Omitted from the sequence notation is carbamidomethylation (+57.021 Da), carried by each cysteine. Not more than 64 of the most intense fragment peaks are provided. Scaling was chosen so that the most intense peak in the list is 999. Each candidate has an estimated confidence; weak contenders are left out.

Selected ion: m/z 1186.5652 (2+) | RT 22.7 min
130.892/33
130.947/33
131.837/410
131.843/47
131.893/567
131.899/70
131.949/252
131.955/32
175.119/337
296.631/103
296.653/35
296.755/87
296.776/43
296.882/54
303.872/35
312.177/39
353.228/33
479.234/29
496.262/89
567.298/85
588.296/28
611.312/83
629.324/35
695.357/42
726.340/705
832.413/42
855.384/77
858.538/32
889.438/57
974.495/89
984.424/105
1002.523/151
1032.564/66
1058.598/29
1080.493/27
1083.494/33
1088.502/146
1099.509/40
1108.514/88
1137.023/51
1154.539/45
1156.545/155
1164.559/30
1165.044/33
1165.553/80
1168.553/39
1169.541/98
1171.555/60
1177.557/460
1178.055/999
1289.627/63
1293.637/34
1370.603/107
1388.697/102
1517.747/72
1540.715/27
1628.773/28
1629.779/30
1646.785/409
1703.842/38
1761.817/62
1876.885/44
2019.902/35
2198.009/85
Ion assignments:
ion	m/z
y1 +R	175.12
y2 +H	312.18
y4 +PS	496.26
y5 +A	567.30
y6 +Q	695.36
y7 +H	832.41
y8 +G	889.44
y9 +L	1002.52
y12 +SAE	1289.63
y13 +V	1388.70
y14 +E	1517.75
y15 +E	1646.79
y16 +D	1761.82
y18 +EE	2019.90
y19²⁺ +R	1088.50
y20²⁺ +P	1137.02
b3 +VPR	353.23
b5 +EE	611.31
b6 +D	726.34
b7 +E	855.38
b8 +E	984.42
b9 +V	1083.49
b12 +SAE	1370.60
b14 +LG	1540.72
b20	2198.01
b20²⁺	1099.51
y4-NH3	479.23
y15-H2O	1628.77
p-H2O²⁺	1177.56
p-NH3²⁺	1178.06
y15-H2O+i	1629.78
Leading candidate: VPREEDEEVSAELGHQAPSHR
Posterior probability: 99%
Modifications: none; Elemental formula: C98H154N32O37; Mass error: +0.2 ppm; Backbone bonds with an ion: 16 of 20; Measured neutral mass: 2371.116 Da; Stretches of unproven order: S10-E12, P18-S19

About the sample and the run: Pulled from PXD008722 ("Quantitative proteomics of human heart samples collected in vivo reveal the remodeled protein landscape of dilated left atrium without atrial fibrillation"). Sample: Homo sapiens. Sample details: material: right atrium biopsy; clinical group: mitral valve regurgitation; fraction: 9. The digest was prepared with trypsin. Note that the data were acquired on Q Exactive with HCD fragmentation.